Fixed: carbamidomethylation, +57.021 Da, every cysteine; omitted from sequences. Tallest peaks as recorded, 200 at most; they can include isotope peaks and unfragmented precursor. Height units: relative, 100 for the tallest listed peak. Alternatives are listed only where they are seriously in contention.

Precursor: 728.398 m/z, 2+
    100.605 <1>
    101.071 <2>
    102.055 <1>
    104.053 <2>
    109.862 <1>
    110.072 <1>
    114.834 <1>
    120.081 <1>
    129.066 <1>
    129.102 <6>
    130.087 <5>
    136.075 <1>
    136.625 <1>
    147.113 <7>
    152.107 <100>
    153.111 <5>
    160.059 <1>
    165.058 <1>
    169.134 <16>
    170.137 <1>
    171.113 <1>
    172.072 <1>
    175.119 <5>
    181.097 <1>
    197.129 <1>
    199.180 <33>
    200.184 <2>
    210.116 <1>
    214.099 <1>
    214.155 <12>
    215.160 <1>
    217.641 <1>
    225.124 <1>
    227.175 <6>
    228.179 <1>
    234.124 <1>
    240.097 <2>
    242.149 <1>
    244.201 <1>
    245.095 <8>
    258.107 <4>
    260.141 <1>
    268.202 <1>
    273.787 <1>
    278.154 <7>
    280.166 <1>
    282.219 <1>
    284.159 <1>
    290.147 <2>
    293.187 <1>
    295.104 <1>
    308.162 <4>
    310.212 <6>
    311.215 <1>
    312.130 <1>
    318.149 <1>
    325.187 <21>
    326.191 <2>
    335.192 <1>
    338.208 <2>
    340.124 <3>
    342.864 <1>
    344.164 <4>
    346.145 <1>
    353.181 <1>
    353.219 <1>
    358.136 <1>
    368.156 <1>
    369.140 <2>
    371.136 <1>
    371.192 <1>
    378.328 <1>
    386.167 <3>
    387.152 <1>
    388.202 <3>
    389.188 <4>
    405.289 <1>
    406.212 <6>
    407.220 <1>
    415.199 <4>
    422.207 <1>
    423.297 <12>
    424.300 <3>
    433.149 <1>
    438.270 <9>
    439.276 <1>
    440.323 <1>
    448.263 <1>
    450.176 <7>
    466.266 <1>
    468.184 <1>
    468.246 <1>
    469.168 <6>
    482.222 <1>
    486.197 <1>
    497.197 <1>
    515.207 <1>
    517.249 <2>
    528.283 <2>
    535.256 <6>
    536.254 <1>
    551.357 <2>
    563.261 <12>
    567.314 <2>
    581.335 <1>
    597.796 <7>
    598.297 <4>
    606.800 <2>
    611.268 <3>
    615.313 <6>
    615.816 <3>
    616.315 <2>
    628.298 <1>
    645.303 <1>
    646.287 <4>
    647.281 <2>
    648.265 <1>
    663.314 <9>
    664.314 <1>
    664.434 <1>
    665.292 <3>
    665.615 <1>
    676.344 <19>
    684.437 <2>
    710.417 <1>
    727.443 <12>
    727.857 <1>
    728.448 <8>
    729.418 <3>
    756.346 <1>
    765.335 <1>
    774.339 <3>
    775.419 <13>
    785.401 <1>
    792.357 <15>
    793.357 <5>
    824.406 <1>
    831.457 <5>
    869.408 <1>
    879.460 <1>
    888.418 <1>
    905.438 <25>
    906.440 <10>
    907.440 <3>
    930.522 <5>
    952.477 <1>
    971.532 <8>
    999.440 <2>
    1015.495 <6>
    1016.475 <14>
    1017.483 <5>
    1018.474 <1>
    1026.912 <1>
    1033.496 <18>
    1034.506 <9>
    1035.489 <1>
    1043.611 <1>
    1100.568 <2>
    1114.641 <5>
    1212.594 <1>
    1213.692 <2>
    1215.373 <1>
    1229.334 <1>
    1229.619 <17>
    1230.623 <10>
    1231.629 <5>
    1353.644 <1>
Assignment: IIK[+68.0262]QLEQEQMK (very likely)
PTMs: crotonylation on K3
Formula: C64H110N16O20S
Share of listed intensity explained: 44%
Bonds covered: 9 of 10
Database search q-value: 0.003
Protein match: Large ribosomal subunit protein bL19 (rplS, P0A7K8)
Protein positions: 4-14
Species: Escherichia coli
Peptide ends: one end was not made by the enzyme
Order not fixed by the main ion series: none
Fragment matches:
* 101.071 = imm(Q)
* 102.055 = imm(E)
* 104.053 = imm(M)
* 129.102 = y1-H2O
* 130.087 = y1-NH3
* 147.113 = y1
* 199.180 = a2
* 200.184 = a2 13C
* 227.175 = b2
* 228.179 = b2 13C
* 260.141 = y2-H2O
* 278.154 = y2
* 353.181 = int(QLE-H2O)
* 368.156 = int(QEQ-H2O)
* 369.140 = int(EQE-H2O)
* 371.192 = int(QLE)
* 386.167 = int(QEQ)
* 387.152 = int(EQE)
* 388.202 = y3-H2O
* 389.188 = y3-NH3
* 405.289 = b3-H2O
* 406.212 = y3
* 423.297 = b3
* 424.300 = b3 13C
* 438.270 = int(IK[+68.0262]Q)
* 439.276 = int(IK[+68.0262]Q) 13C
* 515.207 = int(EQEQ)
* 517.249 = y8^2
* 535.256 = y4
* 536.254 = y4 13C
* 551.357 = b4
* 567.314 = int(K[+68.0262]QLE)
* 606.800 = y9-NH3^2
* 615.313 = y9^2
* 615.816 = y9^2 13C
* 616.315 = y9^2 13C2
* 645.303 = y5-H2O
* 646.287 = y5-NH3
* 663.314 = y5
* 664.314 = y5 13C
* 664.434 = b5
* 774.339 = y6-H2O
* 792.357 = y6
* 793.357 = y6 13C
* 888.418 = y7-NH3
* 905.438 = y7
* 906.440 = y7 13C
* 907.440 = y7 13C2
* 1015.495 = y8-H2O
* 1016.475 = y8-NH3
* 1017.483 = y8-NH3 13C
* 1033.496 = y8
* 1034.506 = y8 13C
* 1212.594 = y9-NH3
* 1229.619 = y9
* 1230.623 = y9 13C
* 1231.629 = y9 13C2

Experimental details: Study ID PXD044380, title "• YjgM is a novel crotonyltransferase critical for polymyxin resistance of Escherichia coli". The sample analysed here came from Escherichia coli. Sample details: material: whole-cell protein; genotype: wild type; extract: crotonyl-lysine peptide enrichment. Proteins were digested with trypsin. MS2 spectra: HCD, acquired on Q Exactive.